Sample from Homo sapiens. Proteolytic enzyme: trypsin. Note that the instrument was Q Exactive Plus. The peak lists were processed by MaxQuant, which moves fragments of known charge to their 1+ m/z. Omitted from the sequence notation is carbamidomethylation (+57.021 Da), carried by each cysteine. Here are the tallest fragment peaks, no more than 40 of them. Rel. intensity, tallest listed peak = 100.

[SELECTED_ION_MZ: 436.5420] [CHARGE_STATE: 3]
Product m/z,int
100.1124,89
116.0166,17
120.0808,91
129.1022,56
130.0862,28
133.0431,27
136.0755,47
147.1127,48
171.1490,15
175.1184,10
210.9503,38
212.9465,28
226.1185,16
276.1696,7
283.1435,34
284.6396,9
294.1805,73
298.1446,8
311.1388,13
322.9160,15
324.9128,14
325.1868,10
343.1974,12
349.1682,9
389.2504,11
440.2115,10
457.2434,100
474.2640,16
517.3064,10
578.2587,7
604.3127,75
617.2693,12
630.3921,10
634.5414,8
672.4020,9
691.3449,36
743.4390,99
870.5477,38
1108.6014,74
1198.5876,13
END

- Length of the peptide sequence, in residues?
  The peptide is 10 residues long.

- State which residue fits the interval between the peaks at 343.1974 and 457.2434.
  With a residue mass of 114.0429, asparagine (N) matches the gap of 114.0460.

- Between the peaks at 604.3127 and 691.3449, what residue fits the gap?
  The gap is 87.0322, which matches serine (S), residue mass 87.0320.

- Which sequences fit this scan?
  * DKVNCSFYFK 99%

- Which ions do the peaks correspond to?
  457.2434: b4, 120.0808: F immonium, 604.3127: y4, 294.1805: y2, 129.1022: y1-H2O, 147.1127: y1, 136.0755: Y immonium, 691.3449: y5, 283.1435: FY-CO internal, 130.0862: y1-NH3, 133.0431: C(cam) immonium, 226.1185: b2-H2O, 311.1388: FY internal, 617.2693: b5, 343.1974: b3, 440.2115: b4-NH3, 325.1868: b3-H2O, 276.1696: y2-H2O

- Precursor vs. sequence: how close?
  With a calculated m/z of 436.5411, the error comes to +2.0 ppm.